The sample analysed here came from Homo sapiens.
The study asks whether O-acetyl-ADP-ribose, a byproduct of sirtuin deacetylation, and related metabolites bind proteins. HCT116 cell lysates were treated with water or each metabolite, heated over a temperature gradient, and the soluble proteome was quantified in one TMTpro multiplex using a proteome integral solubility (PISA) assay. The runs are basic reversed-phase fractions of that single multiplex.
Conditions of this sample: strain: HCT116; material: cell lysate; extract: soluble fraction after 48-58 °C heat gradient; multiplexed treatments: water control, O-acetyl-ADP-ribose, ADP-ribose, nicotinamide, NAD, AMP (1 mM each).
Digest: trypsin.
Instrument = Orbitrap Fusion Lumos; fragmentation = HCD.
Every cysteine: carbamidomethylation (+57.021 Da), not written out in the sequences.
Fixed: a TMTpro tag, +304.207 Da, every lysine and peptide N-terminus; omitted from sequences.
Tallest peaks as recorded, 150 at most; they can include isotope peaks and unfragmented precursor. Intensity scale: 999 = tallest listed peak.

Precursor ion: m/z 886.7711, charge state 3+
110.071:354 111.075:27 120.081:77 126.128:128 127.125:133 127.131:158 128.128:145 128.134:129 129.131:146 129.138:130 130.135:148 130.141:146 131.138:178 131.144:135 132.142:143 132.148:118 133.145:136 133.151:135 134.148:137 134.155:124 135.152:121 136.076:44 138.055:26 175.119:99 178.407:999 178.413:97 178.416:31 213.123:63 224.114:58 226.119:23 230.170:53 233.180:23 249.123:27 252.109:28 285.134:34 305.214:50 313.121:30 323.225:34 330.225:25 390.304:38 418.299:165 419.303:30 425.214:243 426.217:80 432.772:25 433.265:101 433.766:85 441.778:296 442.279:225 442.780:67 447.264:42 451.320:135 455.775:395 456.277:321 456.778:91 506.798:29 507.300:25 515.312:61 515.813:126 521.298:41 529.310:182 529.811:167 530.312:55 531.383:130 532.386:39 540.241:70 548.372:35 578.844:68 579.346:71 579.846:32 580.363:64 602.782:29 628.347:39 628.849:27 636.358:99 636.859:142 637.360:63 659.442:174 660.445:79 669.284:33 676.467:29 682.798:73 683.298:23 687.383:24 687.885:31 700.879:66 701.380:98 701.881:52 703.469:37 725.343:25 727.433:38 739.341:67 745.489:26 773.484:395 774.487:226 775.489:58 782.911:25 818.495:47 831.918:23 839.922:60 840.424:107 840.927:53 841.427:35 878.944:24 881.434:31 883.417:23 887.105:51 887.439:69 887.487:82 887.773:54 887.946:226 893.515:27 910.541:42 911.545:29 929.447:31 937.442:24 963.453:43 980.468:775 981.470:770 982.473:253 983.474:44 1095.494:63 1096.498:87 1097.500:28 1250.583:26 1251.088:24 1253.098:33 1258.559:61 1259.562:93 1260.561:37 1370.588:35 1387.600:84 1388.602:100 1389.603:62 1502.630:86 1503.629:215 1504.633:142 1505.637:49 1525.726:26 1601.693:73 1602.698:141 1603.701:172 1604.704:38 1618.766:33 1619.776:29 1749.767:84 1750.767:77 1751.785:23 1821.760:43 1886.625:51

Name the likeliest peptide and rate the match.
LIQNHFVDEYDPTIEDSYR 0.99

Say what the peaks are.
175.119 (y1); 425.214 (y3); 540.241 (y4); 669.284 (y5); 883.417 (y7); 980.468 (y8); 1095.494 (y9); 1258.559 (y10); 1387.600 (y11); 1502.630 (y12); 1601.693 (y13); 418.299 (b1); 531.383 (b2); 659.442 (b3); 773.484 (b4); 910.541 (b5); 455.775 (b5++); 529.310 (b6++); 578.844 (b7++); 636.358 (b8++); 700.879 (b9++); 839.922 (b11++); 893.515 (b5-NH3); 447.264 (b5-NH3++); 390.304 (a1); 745.489 (a4); 224.114 (int(NH-CO)); 252.109 (int(NH)); 285.134 (int(HF)); 110.071 (H immonium); 120.081 (F immonium); 136.076 (Y immonium); 305.214 (whole tag); 126.128 (reporter); 127.125 (reporter); 127.131 (reporter); 128.128 (reporter); 128.134 (reporter); 129.131 (reporter); 129.138 (reporter); 130.135 (reporter); 130.141 (reporter); 131.138 (reporter); 131.144 (reporter); 132.142 (reporter); 132.148 (reporter); 133.145 (reporter); 133.151 (reporter); 134.148 (reporter); 134.155 (reporter); 135.152 (reporter); 111.075 (H immonium M+1); 419.303 (b1 M+1); 426.217 (y3 M+1); 456.277 (b5++ M+1); 456.778 (b5++ M+2); 529.811 (b6++ M+1); 530.312 (b6++ M+2); 532.386 (b2 M+1); 579.346 (b7++ M+1); 579.846 (b7++ M+2); 636.859 (b8++ M+1); 637.360 (b8++ M+2); 660.445 (b3 M+1); 701.380 (b9++ M+1); 701.881 (b9++ M+2); 774.487 (b4 M+1); 775.489 (b4 M+2); 840.424 (b11++ M+1); 840.927 (b11++ M+2); 841.427 (b11++ M+3); 911.545 (b5 M+1); 981.470 (y8 M+1); 982.473 (y8 M+2); 983.474 (y8 M+3); 1259.562 (y10 M+1); 1260.561 (y10 M+2); 1388.602 (y11 M+1); 1389.603 (y11 M+2)

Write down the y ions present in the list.
y1, y3, y4, y5, y7, y8, y9, y10, y11, y12 and y13.

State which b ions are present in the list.
b1, b2, b3, b4, b5, b6, b7, b8, b9 and b11.

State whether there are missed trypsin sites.
Count: 0.

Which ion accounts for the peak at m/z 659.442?
The ion at m/z 659.442 is b3, corresponding to the first 3 residues (LIQ), charge 1+.